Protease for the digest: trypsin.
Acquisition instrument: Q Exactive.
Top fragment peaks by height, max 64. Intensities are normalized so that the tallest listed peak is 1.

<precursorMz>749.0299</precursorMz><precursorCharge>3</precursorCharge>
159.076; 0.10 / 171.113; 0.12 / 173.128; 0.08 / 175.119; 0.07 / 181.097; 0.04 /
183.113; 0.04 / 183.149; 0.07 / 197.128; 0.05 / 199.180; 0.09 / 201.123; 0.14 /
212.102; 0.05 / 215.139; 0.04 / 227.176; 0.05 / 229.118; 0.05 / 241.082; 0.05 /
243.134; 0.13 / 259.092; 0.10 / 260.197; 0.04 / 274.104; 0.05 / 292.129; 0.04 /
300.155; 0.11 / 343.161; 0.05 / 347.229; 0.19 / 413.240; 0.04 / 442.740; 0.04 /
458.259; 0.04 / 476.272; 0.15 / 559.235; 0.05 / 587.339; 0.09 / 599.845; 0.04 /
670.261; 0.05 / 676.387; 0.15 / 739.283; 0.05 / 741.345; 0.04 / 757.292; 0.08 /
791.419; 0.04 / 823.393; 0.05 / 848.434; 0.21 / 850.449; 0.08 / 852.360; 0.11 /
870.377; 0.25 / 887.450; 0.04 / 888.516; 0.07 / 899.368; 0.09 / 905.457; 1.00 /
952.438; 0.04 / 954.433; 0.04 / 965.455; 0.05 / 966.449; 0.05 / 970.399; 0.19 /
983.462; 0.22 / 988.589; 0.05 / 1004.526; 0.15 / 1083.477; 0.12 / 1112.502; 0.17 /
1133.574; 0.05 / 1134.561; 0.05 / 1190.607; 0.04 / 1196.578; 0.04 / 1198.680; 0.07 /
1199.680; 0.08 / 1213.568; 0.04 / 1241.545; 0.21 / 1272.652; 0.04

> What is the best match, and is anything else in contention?
1. SAMENHSLLEEVGGDSLESLK | almost certain

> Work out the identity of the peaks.
905.457 (y9); 870.377 (b8); 983.462 (b9); 848.434 (y8); 1241.545 (b11); 347.229 (y3); 1112.502 (b10); 476.272 (y4); 676.387 (y6); 1004.526 (y10); 201.123 (SL internal); 243.134 (LE internal); 852.360 (b8-18); 259.092 (EE internal); 159.076 (b2); 199.180 (LL-28 internal); 757.292 (b7); 173.128 (SL-28 internal); 739.283 (b7-18); 1133.574 (y11); 227.176 (LL internal); 241.082 (EE-18 internal); 670.261 (b6); 229.118 (EV internal); 343.161 (EVGG internal); 965.455 (b9-18); 791.419 (y7); 458.259 (y4-18); 183.113 (SL-18 internal); 215.139 (LE-28 internal); 260.197 (y2); 887.450 (y9-18)

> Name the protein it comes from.
Golgin A4 (golga4, A0A8C4GN50), residues 1741 to 1761.

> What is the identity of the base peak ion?
m/z 905.457 represents y9, namely the last 9 residues (GGDSLESLK), charge 1+.

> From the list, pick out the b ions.
b2, b6, b7, b8, b9, b10 and b11.

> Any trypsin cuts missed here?
None.